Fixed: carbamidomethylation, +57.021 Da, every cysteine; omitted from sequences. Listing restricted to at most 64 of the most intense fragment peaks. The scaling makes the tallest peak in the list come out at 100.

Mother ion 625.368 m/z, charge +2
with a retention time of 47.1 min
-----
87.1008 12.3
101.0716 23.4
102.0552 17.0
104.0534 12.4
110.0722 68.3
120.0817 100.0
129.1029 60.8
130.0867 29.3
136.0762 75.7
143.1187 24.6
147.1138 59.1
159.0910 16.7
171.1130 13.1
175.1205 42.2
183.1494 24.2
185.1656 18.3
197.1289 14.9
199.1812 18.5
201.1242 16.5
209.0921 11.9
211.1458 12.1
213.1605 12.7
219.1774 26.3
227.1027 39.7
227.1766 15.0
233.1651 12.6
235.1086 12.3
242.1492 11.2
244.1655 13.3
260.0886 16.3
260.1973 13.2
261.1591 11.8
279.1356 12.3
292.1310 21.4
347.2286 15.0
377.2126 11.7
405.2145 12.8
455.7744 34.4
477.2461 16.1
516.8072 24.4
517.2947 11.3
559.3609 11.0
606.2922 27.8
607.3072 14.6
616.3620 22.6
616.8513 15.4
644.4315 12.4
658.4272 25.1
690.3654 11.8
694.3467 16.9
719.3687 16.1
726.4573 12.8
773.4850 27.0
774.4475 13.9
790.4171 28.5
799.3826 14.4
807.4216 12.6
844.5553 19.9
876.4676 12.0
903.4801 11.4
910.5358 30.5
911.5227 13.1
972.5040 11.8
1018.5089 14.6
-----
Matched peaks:
ion	m/z
y1	147.1138
y2	260.1973
y3	347.2286
y6	644.4315
y7	773.4850
y8	910.5358
y8^2	455.7744
b2	227.1027
b4	477.2461
b5	606.2922
b6	719.3687
b7	790.4171
b8	903.4801
y1-H2O	129.1029
y1-NH3	130.0867
b2-H2O	209.0921
b9-H2O	972.5040
a1	102.0552
prec-H2O^2	616.3620
prec-NH3^2	616.8513
imm H	110.0722
Ranked matches:
1. (fo)-TPLHEIALSIK, probability 0.85
2. something unlisted, probability 0.15
Formula: C57H96N14O17 | Theoretical neutral mass: 1248.7078 Da | Explained intensity: 40% | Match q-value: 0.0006 | Precursor neutral mass: 1248.721 Da | Stretches of unproven order: T1-P2

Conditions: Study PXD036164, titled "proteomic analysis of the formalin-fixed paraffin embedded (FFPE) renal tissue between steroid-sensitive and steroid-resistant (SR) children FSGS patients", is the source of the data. The sample was obtained from Homo sapiens. Conditions of this sample: material: kidney biopsy, formalin-fixed paraffin-embedded; clinical group: focal segmental glomerulosclerosis (children). Proteins were proteolysed with trypsin. Instrument: Q Exactive HF; fragmentation: HCD.